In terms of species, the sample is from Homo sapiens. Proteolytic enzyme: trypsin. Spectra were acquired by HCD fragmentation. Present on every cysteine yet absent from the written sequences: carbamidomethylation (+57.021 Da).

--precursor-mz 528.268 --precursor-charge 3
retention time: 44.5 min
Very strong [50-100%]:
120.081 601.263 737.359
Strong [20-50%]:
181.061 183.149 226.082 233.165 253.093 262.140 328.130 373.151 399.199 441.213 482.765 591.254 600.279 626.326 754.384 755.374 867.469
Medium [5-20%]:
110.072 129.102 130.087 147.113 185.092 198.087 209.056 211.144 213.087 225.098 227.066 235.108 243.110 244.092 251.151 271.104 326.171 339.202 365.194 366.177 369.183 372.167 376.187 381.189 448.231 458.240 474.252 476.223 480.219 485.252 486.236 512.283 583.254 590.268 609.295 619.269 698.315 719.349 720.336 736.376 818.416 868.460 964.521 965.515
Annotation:
m/z 147.113: y1
m/z 262.140: y2
m/z 399.199: y3
m/z 512.283: y4
m/z 626.326: y5
m/z 754.384: y6
m/z 867.469: y7
m/z 964.521: y8
m/z 482.765: y8^2
m/z 244.092: b2
m/z 619.269: b5
m/z 129.102: y1-18
m/z 130.087: y1-17
m/z 381.189: y3-18
m/z 609.295: y5-17
m/z 736.376: y6-18
m/z 737.359: y6-17
m/z 369.183: y6-17^2
m/z 474.252: y8-17^2
m/z 719.349: y12-17^2
m/z 226.082: b2-18
m/z 227.066: b2-17
m/z 373.151: b3-18
m/z 486.236: b4-18
m/z 601.263: b5-18
m/z 698.315: b6-18
m/z 183.149: internal PL-28
m/z 185.092: internal DP-28
m/z 211.144: internal PL
m/z 213.087: internal DP
m/z 225.098: internal HD-28
m/z 243.110: internal QN
m/z 251.151: internal LH
m/z 253.093: internal HD
m/z 326.171: internal IDP
m/z 339.202: internal PLQ
m/z 365.194: internal NLH
m/z 366.177: internal LHD
m/z 376.187: internal N[+0.9840]FI
m/z 480.219: internal NLHD
m/z 110.072: imm(H)
m/z 120.081: imm(F)
Call: QN[+0.9840]FIDPLQNLHDK
Probability: 45%
Lower-ranked matches: Q[+0.9840]NFIDPLQNLHDK - 35%; QNFIDPLQNLHDK picked at isotope +1 - 15%
Source protein: Endophilin-A1 (SH3GL2, Q99962)
Position in protein: 137-149
Taxon: Homo sapiens